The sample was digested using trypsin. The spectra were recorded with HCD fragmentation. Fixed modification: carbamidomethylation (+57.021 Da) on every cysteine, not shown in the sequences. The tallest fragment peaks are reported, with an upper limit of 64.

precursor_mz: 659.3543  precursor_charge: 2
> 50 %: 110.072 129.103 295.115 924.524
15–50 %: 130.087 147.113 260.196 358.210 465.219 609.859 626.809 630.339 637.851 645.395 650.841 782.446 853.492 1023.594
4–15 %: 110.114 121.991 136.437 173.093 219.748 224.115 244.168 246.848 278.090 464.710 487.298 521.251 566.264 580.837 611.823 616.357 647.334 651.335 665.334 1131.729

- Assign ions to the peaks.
  H immonium at 110.072 | y1-18 at 129.103 | y1-17 at 130.087 | y1 at 147.113 | y2 at 260.196 | b2-17 at 278.090 | b2 at 295.115 | b9-17^2+ at 464.710 | b4 at 465.219 | b10-17^2+ at 521.251 | y11^2+ at 580.837 | y6 at 645.395 | prec-17^2+ at 650.841 | y7 at 782.446 | y8 at 853.492 | y9 at 924.524 | y10 at 1023.594

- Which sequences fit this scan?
  (carb)-NHVAAHGQSLLK, 0.99